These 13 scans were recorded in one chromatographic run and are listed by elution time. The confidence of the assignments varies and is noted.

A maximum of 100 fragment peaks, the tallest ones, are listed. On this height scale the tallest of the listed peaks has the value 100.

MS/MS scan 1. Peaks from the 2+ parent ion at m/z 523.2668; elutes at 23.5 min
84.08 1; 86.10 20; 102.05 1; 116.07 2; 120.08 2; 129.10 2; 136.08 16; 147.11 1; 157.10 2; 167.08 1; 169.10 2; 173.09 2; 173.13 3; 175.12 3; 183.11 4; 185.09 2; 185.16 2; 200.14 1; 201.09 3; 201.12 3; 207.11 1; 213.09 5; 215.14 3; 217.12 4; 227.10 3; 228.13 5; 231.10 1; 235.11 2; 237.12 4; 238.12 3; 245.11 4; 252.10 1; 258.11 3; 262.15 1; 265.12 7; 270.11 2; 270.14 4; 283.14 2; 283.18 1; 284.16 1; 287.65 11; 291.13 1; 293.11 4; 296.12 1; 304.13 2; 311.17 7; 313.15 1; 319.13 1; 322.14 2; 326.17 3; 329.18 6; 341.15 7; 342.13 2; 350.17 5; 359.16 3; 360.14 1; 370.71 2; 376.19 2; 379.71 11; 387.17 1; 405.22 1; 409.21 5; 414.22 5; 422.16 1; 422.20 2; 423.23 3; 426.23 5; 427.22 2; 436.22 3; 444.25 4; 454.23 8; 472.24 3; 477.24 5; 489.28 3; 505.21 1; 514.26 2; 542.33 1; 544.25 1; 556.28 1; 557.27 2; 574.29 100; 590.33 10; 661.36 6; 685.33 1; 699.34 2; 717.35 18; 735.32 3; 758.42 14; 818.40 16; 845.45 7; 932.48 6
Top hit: GGLTE[Methyl]PGGTSR (90%)
Cleavages seen: 6 of 10
Order not fixed by the main ion series: G1-L3, G7-T9
Peaks accounted for:
- 175.12: y1 +R
- 262.15: y2 +S
- 477.24: y5 +GGT
- 574.29: y6 +P
- 287.65: y6^2
- 717.35: y7 +E[Methyl]
- 818.40: y8 +T
- 228.13: b3 +GGL
- 329.18: b4 +T
- 472.24: b5 +E[Methyl]
- 556.28: y6-H2O
- 557.27: y6-NH3
- 699.34: y7-H2O
- 350.17: y7-H2O^2
- 311.17: b4-H2O
- 454.23: b5-H2O
- 200.14: a3
- 444.25: a5
- 514.26: precursor-H2O^2
- 215.14: internal-LT
- 217.12: internal-TE[Methyl]-CO
- 227.10: internal-TE[Methyl]-H2O
- 245.11: internal-TE[Methyl]
- 313.15: internal-PGGT
- 86.10: immonium L/I

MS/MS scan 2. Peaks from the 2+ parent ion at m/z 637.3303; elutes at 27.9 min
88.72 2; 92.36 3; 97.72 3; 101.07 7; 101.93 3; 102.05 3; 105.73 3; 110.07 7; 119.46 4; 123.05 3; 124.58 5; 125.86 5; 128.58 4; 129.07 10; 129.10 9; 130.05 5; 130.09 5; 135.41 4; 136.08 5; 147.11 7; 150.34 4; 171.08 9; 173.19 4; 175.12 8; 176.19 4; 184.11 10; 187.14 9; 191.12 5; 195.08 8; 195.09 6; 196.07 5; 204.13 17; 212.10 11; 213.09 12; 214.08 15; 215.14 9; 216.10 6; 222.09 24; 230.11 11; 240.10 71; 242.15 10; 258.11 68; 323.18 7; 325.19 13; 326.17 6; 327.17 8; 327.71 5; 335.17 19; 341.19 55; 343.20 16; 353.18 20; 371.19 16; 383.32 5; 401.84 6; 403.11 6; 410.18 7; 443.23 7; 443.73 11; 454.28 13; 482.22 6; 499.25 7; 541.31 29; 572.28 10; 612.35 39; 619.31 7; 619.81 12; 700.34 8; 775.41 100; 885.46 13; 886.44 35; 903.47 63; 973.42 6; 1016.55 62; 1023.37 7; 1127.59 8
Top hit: [Acetyl]-NTLQYASLHGK (85%); another sequence or form (15%)
Cleavages seen: 9 of 10
Order not fixed by the main ion series: N1-T2
Peaks accounted for:
- 147.11: y1 +K
- 204.13: y2 +G
- 341.19: y3 +H
- 454.28: y4 +L
- 541.31: y5 +S
- 612.35: y6 +A
- 775.41: y7 +Y
- 903.47: y8 +Q
- 1016.55: y9 +L
- 258.11: b2 +[Acetyl]-NT
- 371.19: b3 +L
- 499.25: b4 +Q
- 129.10: y1-H2O
- 130.09: y1-NH3
- 323.18: y3-H2O
- 885.46: y8-H2O
- 886.44: y8-NH3
- 443.23: y8-H2O^2
- 443.73: y8-NH3^2
- 240.10: b2-H2O
- 353.18: b3-H2O
- 482.22: b4-NH3
- 129.07: a1
- 230.11: a2
- 343.20: a3
- 187.14: internal-TL-CO
- 195.09: internal-HG
- 215.14: internal-TL
- 242.15: internal-LQ
- 101.07: immonium Q
- 110.07: immonium H
- 136.08: immonium Y

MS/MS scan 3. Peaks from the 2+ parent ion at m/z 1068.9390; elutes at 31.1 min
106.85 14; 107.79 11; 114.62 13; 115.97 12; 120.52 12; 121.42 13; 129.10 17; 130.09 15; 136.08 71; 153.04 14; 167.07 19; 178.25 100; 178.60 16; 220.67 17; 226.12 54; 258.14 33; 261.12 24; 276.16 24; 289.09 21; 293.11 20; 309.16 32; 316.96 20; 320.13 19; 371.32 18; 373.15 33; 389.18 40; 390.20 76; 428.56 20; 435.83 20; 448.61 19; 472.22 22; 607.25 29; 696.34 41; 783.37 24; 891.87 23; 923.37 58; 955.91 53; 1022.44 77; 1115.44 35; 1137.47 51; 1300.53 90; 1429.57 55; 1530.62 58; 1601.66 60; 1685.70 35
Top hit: YPQM[Oxidation]ATEYDVN[Ammonia-loss]GSYENEK (70%); another sequence or form (30%)
Peaks accounted for:
- 276.16: y2 +EK
- 390.20: y3 +N
- 923.37: y8
- 1022.44: y9 +V
- 1137.47: y10 +D
- 1300.53: y11 +Y
- 1429.57: y12 +E
- 1530.62: y13 +T
- 1601.66: y14 +A
- 261.12: b2 +YP
- 389.18: b3 +Q
- 607.25: b5 +M[Oxidation]A
- 1115.44: b9
- 129.10: y1-H2O
- 130.09: y1-NH3
- 258.14: y2-H2O
- 472.22: b4-CH4SO
- 226.12: internal-PQ
- 293.11: internal-EY
- 320.13: internal-M[Oxidation]AT
- 373.15: internal-PQM[Oxidation]
- 136.08: immonium Y

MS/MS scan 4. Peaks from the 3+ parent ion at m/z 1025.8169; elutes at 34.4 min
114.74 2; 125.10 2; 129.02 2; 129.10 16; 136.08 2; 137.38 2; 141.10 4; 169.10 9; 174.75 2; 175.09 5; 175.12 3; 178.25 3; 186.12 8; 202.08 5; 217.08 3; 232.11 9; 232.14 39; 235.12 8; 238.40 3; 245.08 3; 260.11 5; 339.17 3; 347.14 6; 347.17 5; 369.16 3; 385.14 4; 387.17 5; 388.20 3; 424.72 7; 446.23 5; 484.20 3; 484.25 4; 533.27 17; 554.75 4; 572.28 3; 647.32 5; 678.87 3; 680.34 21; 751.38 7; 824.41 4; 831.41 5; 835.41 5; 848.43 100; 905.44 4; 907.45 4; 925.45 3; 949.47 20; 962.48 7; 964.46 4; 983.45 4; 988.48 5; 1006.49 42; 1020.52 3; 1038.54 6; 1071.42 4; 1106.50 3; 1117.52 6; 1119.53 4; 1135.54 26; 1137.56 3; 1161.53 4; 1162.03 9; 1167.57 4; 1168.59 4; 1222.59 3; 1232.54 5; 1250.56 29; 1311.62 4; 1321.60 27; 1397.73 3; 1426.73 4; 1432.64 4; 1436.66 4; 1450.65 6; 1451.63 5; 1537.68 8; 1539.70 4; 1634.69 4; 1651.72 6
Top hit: GKW[Oxidation]TTPHTIESGLNSEADEGTPAFSVDGR (70%); another sequence or form (30%)
Peaks accounted for:
- 175.12: y1 +R
- 232.14: y2 +G
- 347.17: y3 +D
- 446.23: y4 +V
- 533.27: y5 +S
- 680.34: y6 +F
- 751.38: y7 +A
- 848.43: y8 +P
- 424.72: y8^2
- 949.47: y9 +T
- 1006.49: y10 +G
- 1135.54: y11 +E
- 1250.56: y12 +D
- 1321.60: y13 +A
- 1450.65: y14 +E
- 1537.68: y15 +S
- 1651.72: y16 +N
- 186.12: b2 +GK
- 388.20: b3 +W[Oxidation]
- 824.41: b7
- 925.45: b8 +T
- 1038.54: b9 +I
- 1311.62: b12 +ESG
- 831.41: y8-NH3
- 988.48: y10-H2O
- 1117.52: y11-H2O
- 1232.54: y12-H2O
- 1432.64: y14-H2O
- 1634.69: y16-NH3
- 1436.66: y27-H2O^2
- 169.10: b2-NH3
- 572.28: b5-H2O
- 907.45: b8-H2O
- 1020.52: b9-H2O
- 647.32: b12-H2O^2
- 202.08: internal-NS
- 217.08: internal-ES
- 235.12: internal-PH
- 245.08: internal-DE

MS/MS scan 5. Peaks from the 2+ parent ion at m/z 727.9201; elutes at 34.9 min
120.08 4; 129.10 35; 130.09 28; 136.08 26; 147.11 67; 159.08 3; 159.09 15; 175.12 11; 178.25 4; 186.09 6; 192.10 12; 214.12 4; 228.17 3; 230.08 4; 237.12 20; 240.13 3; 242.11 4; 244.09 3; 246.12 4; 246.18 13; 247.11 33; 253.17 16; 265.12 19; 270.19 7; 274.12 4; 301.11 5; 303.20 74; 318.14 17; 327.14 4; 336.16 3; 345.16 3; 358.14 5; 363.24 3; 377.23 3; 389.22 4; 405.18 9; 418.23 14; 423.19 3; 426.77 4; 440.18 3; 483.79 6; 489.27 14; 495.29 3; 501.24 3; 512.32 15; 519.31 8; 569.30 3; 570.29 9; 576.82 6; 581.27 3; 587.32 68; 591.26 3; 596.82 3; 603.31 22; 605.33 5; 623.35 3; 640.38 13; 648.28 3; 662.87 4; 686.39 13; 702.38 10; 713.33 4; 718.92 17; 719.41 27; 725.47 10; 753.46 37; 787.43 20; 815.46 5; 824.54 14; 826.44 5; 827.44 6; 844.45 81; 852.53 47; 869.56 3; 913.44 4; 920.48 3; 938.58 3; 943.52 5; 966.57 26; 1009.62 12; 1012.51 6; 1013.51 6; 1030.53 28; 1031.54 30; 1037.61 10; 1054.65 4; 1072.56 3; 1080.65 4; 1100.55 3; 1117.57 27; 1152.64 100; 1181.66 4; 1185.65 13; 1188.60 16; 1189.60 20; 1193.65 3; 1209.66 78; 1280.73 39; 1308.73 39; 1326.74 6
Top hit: IRLEQLVNADGVK (99%)
Cleavages seen: 11 of 12
Peptide ends: one end was not made by the enzyme
Order not fixed by the main ion series: I1-R2
Peaks accounted for:
- 147.11: y1 +K
- 246.18: y2 +V
- 303.20: y3 +G
- 418.23: y4 +D
- 489.27: y5 +A
- 603.31: y6 +N
- 702.38: y7 +V
- 815.46: y8 +L
- 943.52: y9 +Q
- 1072.56: y10 +E
- 1185.65: y11 +L
- 270.19: b2 +IR
- 512.32: b4 +LE
- 640.38: b5 +Q
- 753.46: b6 +L
- 377.23: b6^2
- 852.53: b7 +V
- 426.77: b7^2
- 966.57: b8 +N
- 483.79: b8^2
- 1037.61: b9 +A
- 519.31: b9^2
- 1152.64: b10 +D
- 576.82: b10^2
- 1209.66: b11 +G
- 605.33: b11^2
- 1308.73: b12 +V
- 129.10: y1-H2O
- 130.09: y1-NH3
- 228.17: y2-H2O
- 662.87: y12-NH3^2
- 253.17: b2-NH3
- 495.29: b4-NH3
- 623.35: b5-NH3
- 596.82: b11-NH3^2
- 725.47: a6
- 824.54: a7
- 938.58: a8
- 1009.62: a9
- 1181.66: a11
- 1280.73: a12
- 718.92: precursor-H2O^2
- 719.41: precursor-NH3^2
- 186.09: internal-NA
- 214.12: internal-VN
- 244.09: internal-ADG
- 301.11: internal-NAD
- 358.14: internal-NADG

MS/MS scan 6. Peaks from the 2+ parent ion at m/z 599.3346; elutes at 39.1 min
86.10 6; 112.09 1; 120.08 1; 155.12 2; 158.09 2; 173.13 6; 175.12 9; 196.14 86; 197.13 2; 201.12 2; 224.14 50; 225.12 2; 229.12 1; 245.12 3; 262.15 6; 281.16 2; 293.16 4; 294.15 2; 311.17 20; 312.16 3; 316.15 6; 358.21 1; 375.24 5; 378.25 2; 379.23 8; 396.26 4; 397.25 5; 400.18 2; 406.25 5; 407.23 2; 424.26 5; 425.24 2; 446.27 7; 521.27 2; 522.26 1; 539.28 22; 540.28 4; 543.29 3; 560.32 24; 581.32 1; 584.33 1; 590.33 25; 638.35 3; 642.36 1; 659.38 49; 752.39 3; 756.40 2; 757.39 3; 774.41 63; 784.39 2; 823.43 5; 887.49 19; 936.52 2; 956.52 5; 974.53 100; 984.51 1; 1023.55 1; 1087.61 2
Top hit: no peptide assigned

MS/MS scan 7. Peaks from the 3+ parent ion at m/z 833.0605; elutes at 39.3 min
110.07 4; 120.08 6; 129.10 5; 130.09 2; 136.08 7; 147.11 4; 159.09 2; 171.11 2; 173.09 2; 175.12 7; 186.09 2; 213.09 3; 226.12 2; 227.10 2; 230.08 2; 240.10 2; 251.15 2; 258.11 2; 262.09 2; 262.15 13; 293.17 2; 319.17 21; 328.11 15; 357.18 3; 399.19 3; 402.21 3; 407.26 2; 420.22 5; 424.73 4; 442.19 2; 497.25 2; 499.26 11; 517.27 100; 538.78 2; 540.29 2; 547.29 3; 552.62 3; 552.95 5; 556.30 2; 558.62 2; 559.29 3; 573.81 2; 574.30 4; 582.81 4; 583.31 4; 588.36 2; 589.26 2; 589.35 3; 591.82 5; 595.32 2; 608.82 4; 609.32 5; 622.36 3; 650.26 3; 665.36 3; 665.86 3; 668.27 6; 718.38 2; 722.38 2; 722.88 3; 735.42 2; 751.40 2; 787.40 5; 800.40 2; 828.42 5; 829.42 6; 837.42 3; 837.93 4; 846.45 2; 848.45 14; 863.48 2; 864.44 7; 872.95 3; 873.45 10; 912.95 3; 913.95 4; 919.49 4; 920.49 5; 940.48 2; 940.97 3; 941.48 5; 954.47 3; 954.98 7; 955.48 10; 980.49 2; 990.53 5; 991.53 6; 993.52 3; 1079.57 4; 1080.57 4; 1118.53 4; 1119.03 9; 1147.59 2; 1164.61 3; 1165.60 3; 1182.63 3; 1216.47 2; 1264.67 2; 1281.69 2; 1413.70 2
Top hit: QKHLVEQFTAVTC[Carbamidomethyl]TWC[Trioxidation]PTGSR (90%)
Cleavages seen: 11 of 20
Order not fixed by the main ion series: Q1-E6, F8-T9, T12-W15
Peaks accounted for:
- 175.12: y1 +R
- 262.15: y2 +S
- 319.17: y3 +G
- 420.22: y4 +T
- 517.27: y5 +P
- 668.27: y6 +C[Trioxidation]
- 1216.47: y10
- 735.42: b6
- 863.48: b7 +Q
- 556.30: b9^2 +FT
- 1182.63: b10 +A
- 591.82: b10^2
- 1281.69: b11 +V
- 402.21: y4-H2O
- 499.26: y5-H2O
- 650.26: y6-H2O
- 120.08: b2-H2O^2
- 588.36: b5-H2O
- 589.35: b5-NH3
- 718.38: b6-NH3
- 846.45: b7-NH3
- 993.52: b8-NH3
- 547.29: b9-H2O^2
- 1164.61: b10-H2O
- 1165.60: b10-NH3
- 582.81: b10-H2O^2
- 583.31: b10-NH3^2
- 1264.67: b11-NH3
- 171.11: internal-AV
- 173.09: internal-TA
- 240.10: internal-EQ-H2O
- 251.15: internal-HL
- 258.11: internal-EQ
- 262.09: internal-TC[Carbamidomethyl]
- 357.18: internal-VEQ
- 110.07: immonium H
- 159.09: immonium W

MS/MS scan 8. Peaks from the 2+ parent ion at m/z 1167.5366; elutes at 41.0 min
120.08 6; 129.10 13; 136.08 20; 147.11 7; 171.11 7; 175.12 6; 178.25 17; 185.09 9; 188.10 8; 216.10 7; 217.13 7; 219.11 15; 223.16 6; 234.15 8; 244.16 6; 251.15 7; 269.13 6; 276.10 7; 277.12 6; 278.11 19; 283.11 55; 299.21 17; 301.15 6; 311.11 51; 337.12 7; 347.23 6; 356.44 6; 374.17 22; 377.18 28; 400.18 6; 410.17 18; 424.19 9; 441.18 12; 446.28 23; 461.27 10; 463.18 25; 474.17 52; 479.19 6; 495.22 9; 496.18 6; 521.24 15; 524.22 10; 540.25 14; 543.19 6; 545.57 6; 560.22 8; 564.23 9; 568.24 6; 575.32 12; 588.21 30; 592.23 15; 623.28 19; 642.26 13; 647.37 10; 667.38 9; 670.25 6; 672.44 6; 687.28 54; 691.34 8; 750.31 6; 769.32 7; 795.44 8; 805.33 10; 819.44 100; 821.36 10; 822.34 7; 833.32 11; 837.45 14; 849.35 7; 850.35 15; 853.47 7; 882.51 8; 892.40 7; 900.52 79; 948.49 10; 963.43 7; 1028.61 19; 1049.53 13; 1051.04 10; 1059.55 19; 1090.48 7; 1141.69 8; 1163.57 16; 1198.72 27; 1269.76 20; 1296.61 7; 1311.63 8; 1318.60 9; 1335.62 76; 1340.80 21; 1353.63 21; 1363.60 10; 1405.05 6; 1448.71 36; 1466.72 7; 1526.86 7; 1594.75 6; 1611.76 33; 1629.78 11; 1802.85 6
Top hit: M[Oxidation]YYNVYIDDNTEPFEFKK as its M+2 isotope (70%); another sequence or form (30%)
Peaks accounted for:
- 147.11: y1 +K
- 795.44: y6
- 311.11: b2 +M[Oxidation]Y
- 474.17: b3 +Y
- 588.21: b4 +N
- 687.28: b5 +V
- 850.35: b6 +Y
- 963.43: b7 +I
- 129.10: y1-H2O
- 410.17: b3-CH4SO
- 524.22: b4-CH4SO
- 623.28: b5-CH4SO
- 670.25: b5-NH3
- 833.32: b6-NH3
- 283.11: a2
- 560.22: a4
- 374.17: internal-EPF
- 377.18: internal-YNV
- 424.19: internal-FEF
- 441.18: internal-YYN
- 521.24: internal-PFEF
- 540.25: internal-YYNV
- 120.08: immonium F
- 136.08: immonium Y

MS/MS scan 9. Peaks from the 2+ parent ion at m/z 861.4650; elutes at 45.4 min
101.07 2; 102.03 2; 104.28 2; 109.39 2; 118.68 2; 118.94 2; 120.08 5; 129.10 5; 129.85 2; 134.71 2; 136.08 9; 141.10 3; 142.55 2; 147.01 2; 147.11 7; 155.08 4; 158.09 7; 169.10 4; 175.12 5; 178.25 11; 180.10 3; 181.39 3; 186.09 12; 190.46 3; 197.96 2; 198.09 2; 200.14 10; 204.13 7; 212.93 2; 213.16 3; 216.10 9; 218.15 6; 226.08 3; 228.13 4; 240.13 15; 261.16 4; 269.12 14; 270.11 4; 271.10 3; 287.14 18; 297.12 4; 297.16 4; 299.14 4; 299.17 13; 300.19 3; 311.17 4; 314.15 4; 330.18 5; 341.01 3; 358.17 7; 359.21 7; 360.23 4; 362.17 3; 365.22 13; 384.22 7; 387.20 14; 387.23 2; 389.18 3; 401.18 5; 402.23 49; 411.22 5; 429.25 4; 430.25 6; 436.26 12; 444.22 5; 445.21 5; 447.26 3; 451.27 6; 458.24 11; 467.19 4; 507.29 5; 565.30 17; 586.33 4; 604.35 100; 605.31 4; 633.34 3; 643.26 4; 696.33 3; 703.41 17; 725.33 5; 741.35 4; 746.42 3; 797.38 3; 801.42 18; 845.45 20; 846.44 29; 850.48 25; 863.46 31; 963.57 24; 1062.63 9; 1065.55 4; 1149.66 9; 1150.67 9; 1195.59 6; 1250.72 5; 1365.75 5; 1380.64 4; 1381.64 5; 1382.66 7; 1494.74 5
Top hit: ATNANTSVIFVPAAFAK (99%)
Cleavages seen: 14 of 16
Peptide ends: one end was not made by the enzyme
Order not fixed by the main ion series: A1-N3
Peaks accounted for:
- 147.11: y1 +K
- 218.15: y2 +A
- 365.22: y3 +F
- 436.26: y4 +A
- 507.29: y5 +A
- 604.35: y6 +P
- 703.41: y7 +V
- 850.48: y8 +F
- 963.57: y9 +I
- 1062.63: y10 +V
- 1149.66: y11 +S
- 1250.72: y12 +T
- 287.14: b3 +ATN
- 358.17: b4 +A
- 129.10: y1-H2O
- 200.14: y2-H2O
- 155.08: b2-H2O
- 269.12: b3-H2O
- 270.11: b3-NH3
- 643.26: b7-NH3
- 741.35: b8-H2O
- 330.18: a4
- 240.13: internal-PAA
- 300.19: internal-SVI
- 360.23: internal-VIF
- 387.20: internal-PAAF
- 401.18: internal-TNAN
- 447.26: internal-SVIF
- 458.24: internal-PAAFA
- 120.08: immonium F
- 1150.67: y11 13C

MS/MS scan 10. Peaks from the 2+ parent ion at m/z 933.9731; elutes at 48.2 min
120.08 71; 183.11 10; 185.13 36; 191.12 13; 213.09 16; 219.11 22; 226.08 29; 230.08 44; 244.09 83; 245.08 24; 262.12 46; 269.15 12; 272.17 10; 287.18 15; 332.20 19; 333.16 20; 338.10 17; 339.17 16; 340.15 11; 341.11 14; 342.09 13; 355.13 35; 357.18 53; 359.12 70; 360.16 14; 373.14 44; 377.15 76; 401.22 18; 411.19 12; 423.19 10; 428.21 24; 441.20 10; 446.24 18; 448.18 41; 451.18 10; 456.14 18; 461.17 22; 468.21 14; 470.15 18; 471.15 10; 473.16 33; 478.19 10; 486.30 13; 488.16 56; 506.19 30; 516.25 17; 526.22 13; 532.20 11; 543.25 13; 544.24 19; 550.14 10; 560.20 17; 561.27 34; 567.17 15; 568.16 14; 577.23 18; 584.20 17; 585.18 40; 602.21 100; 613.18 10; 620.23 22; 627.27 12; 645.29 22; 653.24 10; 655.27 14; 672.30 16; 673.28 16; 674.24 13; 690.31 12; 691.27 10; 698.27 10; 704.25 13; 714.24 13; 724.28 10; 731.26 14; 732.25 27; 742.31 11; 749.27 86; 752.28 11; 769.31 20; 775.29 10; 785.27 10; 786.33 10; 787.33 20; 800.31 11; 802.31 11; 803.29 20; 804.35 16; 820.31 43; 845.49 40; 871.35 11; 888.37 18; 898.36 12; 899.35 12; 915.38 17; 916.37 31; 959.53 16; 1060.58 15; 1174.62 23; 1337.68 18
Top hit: GLPDFYNTNPYVTLPR (90%)
Cleavages seen: 7 of 15
Peptide ends: one end was not made by the enzyme
Order not fixed by the main ion series: G1-F5, P10-V12, T13-L14, P15-R16
Peaks accounted for:
- 272.17: y2 +PR
- 486.30: y4 +TL
- 845.49: y7 +PYV
- 959.53: y8 +N
- 1060.58: y9 +T
- 1174.62: y10 +N
- 1337.68: y11 +Y
- 120.08: immonium F

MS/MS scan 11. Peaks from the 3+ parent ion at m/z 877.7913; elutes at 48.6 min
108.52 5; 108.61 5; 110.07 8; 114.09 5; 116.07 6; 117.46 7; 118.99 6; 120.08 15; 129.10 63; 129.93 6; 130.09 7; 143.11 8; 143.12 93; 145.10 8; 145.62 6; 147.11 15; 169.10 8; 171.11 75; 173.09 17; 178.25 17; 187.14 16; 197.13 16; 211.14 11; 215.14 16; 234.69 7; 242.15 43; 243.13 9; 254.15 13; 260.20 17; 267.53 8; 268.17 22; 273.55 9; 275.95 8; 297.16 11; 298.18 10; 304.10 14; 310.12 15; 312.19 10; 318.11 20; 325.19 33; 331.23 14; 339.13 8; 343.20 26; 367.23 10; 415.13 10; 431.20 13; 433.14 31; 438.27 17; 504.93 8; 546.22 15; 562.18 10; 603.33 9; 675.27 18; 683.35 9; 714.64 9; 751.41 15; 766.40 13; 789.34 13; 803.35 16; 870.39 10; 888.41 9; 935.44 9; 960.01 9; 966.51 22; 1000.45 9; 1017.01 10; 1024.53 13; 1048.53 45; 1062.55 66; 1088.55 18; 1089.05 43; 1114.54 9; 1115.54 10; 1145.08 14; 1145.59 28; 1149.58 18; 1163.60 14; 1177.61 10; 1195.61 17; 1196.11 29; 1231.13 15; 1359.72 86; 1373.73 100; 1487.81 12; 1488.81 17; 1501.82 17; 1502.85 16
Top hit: GLATLEDGMEIKPLTPAQYEE[Methyl]ALK (45%); GLATLEDGMEIKPLTPAQYE[Methyl]EALK (45%)
Localization is not certain.
Peaks accounted for for the leading candidate:
- 147.11: y1 +K
- 260.20: y2 +L
- 331.23: y3 +A
- 603.33: y5 +EE[Methyl]
- 766.40: y6 +Y
- 1062.55: y9 +PAQ
- 1163.60: y10 +T
- 1373.73: y12 +PL
- 1501.82: y13 +K
- 751.41: y13^2
- 966.51: y17^2
- 1088.55: y19^2 +ED
- 1145.08: y20^2 +L
- 1195.61: y21^2 +T
- 1231.13: y22^2 +A
- 171.11: b2 +GL
- 242.15: b3 +A
- 343.20: b4 +T
- 888.41: b9
- 129.10: y1-H2O
- 130.09: y1-NH3
- 1145.59: y10-H2O
- 325.19: b4-H2O
- 438.27: b5-H2O
- 143.12: a2
- 145.10: internal-AT-CO
- 169.10: internal-PA
- 173.09: internal-AT
- 187.14: internal-TL-CO
- 197.13: internal-TL-H2O
- 211.14: internal-PL
- 215.14: internal-TL
- 243.13: internal-LE
- 297.16: internal-PAQ
- 304.10: internal-DGM
- 312.19: internal-PLT
- 318.11: internal-GME
- 431.20: internal-GMEI
- 433.14: internal-EDGM
- 1089.05: y19^2 13C
- 1196.11: y21^2 13C

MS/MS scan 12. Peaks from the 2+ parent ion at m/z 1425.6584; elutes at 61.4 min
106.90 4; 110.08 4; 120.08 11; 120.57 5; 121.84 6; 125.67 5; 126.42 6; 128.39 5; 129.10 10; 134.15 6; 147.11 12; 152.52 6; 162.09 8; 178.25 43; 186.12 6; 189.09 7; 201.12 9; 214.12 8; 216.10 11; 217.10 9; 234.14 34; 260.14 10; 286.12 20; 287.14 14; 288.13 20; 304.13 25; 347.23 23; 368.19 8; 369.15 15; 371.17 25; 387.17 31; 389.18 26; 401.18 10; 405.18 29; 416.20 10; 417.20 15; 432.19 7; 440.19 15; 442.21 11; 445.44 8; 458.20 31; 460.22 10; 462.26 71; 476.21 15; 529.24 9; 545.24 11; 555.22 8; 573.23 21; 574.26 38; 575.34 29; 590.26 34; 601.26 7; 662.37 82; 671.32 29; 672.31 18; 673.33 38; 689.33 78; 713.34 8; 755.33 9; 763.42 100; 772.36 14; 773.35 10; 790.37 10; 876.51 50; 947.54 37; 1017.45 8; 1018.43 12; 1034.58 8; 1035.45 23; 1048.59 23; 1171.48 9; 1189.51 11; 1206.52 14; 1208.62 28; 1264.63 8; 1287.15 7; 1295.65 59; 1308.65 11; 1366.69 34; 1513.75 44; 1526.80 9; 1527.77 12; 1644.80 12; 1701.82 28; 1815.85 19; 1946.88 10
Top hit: [Acetyl]-FNTANVTNMNGMFASC[Carbamidomethyl]TALTSLDLSK (45%); another sequence or form (55%)
Peaks accounted for:
- 147.11: y1 +K
- 234.14: y2 +S
- 347.23: y3 +L
- 462.26: y4 +D
- 575.34: y5 +L
- 662.37: y6 +S
- 763.42: y7 +T
- 876.51: y8 +L
- 947.54: y9 +A
- 1048.59: y10 +T
- 1208.62: y11 +C[Carbamidomethyl]
- 1295.65: y12 +S
- 1366.69: y13 +A
- 1513.75: y14 +F
- 1644.80: y15 +M
- 1701.82: y16 +G
- 1815.85: y17 +N
- 1946.88: y18 +M
- 304.13: b2 +[Acetyl]-FN
- 405.18: b3 +T
- 476.21: b4 +A
- 590.26: b5 +N
- 689.33: b6 +V
- 790.37: b7 +T
- 1035.45: b9 +NM
- 1206.52: b11 +NG
- 129.10: y1-H2O
- 286.12: b2-H2O
- 387.17: b3-H2O
- 458.20: b4-H2O
- 573.23: b5-NH3
- 671.32: b6-H2O
- 772.36: b7-H2O
- 773.35: b7-NH3
- 1017.45: b9-H2O
- 1018.43: b9-NH3
- 162.09: a1
- 186.12: internal-NV-CO
- 189.09: internal-TS
- 201.12: internal-VT
- 214.12: internal-NV
- 216.10: internal-NT
- 287.14: internal-NTA
- 401.18: internal-NTAN
- 417.20: internal-TSLD
- 120.08: immonium F

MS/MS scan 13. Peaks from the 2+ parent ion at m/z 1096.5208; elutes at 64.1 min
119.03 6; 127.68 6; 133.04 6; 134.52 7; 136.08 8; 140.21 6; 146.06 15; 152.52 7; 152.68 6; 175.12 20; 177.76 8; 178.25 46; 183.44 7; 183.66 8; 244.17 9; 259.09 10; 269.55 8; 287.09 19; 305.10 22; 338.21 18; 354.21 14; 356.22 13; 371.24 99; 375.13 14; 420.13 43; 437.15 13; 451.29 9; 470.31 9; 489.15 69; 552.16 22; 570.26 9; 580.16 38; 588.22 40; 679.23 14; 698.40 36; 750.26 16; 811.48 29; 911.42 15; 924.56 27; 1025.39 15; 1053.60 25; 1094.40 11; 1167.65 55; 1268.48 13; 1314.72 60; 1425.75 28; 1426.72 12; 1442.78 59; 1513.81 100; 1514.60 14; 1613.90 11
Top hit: [Delta:H(2)C(2)]-MM[Oxidation]DC[Carbamidomethyl]VAQFNELLNNVPVR (60%); [Delta:H(2)C(2)]-M[Oxidation]MDC[Carbamidomethyl]VAQFNELLNNVPVR (25%)
Localization is not certain.
Peaks accounted for for the leading candidate:
- 175.12: y1 +R
- 371.24: y3 +PV
- 470.31: y4 +V
- 698.40: y6 +NN
- 811.48: y7 +L
- 924.56: y8 +L
- 1053.60: y9 +E
- 1167.65: y10 +N
- 1314.72: y11 +F
- 1442.78: y12 +Q
- 1513.81: y13 +A
- 305.10: b2 +[Delta:H(2)C(2)]-MM[Oxidation]
- 420.13: b3 +D
- 580.16: b4 +C[Carbamidomethyl]
- 679.23: b5 +V
- 750.26: b6 +A
- 1025.39: b8 +QF
- 1268.48: b10 +NE
- 354.21: y3-NH3
- 1425.75: y12-NH3
- 287.09: b2-H2O
- 552.16: a4
- 338.21: internal-ELL-H2O
- 356.22: internal-ELL
- 375.13: internal-DC[Carbamidomethyl]V
- 133.04: immonium C(cam)

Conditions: The sample was obtained from Prevotella intermedia ATCC 25611 = DSM 20706. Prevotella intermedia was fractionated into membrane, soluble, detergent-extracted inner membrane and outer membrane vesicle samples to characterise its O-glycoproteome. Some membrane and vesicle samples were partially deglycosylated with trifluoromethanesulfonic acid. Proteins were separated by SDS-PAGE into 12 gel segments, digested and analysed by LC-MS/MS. Recorded for this sample: strain: ATCC 25611. The digesting enzyme was trypsin. Measured on Orbitrap Fusion Lumos.